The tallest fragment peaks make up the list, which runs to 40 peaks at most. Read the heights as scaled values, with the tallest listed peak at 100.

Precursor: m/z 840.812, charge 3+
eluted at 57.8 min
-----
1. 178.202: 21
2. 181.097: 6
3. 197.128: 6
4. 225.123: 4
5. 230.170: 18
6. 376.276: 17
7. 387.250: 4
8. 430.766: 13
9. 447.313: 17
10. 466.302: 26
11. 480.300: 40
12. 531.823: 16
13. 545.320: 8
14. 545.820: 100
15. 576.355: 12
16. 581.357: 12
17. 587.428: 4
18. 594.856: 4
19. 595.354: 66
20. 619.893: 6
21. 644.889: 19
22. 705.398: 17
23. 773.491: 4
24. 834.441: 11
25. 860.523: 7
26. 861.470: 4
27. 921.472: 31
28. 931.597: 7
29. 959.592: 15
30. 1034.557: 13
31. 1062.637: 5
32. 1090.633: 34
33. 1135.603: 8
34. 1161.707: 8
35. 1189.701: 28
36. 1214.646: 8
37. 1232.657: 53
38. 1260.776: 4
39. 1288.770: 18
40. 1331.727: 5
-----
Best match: [+229.1629]-K[+229.1629]GESVMVVPTLSEEEAK[+229.1629]
Estimated confidence: almost certain
Other candidates: none in contention
Calculated monoisotopic mass: 2519.4125 Da
Matched intensity: 85%
Cleavages seen: 15 of 16
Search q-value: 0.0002
Source protein: Peroxiredoxin-6 (Prdx6, O08709)
Taxon: Mus musculus
Precursor neutral mass: 2519.414 Da
Interpreted peaks: 376.276 y1, 447.313 y2, 576.355 y3, 705.398 y4, 834.441 y5, 921.472 y6, 1034.557 y7, 1135.603 y8, 1232.657 y9, 1331.727 y10, 587.428 b1, 773.491 b3, 387.250 b3++, 860.523 b4, 430.766 b4++, 959.592 b5, 480.300 b5++, 1090.633 b6, 545.820 b6++, 1189.701 b7, 595.354 b7++, 1288.770 b8, 644.889 b8++, 1214.646 y9-H2O, 931.597 a5, 1062.637 a6, 1161.707 a7, 1260.776 a8, 197.128 VP internal, 230.170 intact tag

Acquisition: Sample from Mus musculus. Experimental condition: run type: fraction series; material: liver; genotype: Hlcs floxed; time: 24 h fasted; tmt mix: eGFP-injected control and iCre-injected Hlcs liver knockout; fraction: 6. Proteolysis was carried out with trypsin. The mass spectrometer used was Orbitrap Fusion Lumos, with HCD as the fragmentation method.